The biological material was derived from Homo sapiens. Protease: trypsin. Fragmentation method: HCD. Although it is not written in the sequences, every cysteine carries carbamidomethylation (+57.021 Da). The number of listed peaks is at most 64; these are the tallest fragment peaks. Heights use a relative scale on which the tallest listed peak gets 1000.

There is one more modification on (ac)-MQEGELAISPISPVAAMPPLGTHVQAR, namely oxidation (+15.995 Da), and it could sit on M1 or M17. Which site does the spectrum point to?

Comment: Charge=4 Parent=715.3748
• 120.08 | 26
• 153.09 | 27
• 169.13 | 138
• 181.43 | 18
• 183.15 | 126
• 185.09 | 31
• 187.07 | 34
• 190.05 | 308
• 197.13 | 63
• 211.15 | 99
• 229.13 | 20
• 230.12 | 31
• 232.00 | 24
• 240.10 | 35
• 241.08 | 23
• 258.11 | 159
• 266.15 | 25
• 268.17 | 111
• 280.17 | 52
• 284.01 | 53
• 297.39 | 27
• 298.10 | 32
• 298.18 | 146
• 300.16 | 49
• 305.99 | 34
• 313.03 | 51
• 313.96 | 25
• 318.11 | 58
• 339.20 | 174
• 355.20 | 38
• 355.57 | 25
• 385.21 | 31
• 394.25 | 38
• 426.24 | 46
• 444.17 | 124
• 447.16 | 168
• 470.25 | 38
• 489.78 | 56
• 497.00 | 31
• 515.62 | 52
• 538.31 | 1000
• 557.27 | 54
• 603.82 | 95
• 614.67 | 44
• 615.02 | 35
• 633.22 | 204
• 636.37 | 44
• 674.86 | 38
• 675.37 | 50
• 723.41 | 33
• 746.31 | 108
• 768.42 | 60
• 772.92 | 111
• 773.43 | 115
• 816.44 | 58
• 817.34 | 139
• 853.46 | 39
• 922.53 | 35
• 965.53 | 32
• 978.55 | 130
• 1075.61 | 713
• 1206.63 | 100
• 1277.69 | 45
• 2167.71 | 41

The modification is on M1: (ac)-M(ox)QEGELAISPISPVAAMPPLGTHVQAR. Agreement with b1 at 190.05, b3 at 447.16 and b5 at 633.22 is found for M1 but not for M17.

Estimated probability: 99%
Fragment assignments: internal-PV-CO 169.13, internal-PI-CO 183.15, internal-SP 185.09, internal-EG 187.07, b1 190.05, internal-PV 197.13, internal-PI 211.15, y2-NH3 229.13, internal-QE-CO 230.12, internal-QE-H2O 240.10, internal-QE 258.11, internal-PVA 268.17, internal-ISP-H2O 280.17, internal-ISP 298.18, internal-GEL 300.16, b2 318.11, internal-PVAA 339.20, internal-SPVA 355.20, internal-SPIS 385.21, internal-QEGE 444.17, b3 447.16, y9^2 489.78, y15^3 515.62, y10^2 538.31, y11^2 603.82, y18^3 614.67, b5 633.22, y13^2 674.86, y13^2 iso1 675.37, b6 746.31, y7 768.42, y15^2 772.92, y16^2 816.44, b7 817.34, y9 978.55, y10 1075.61, y11 1206.63, y12 1277.69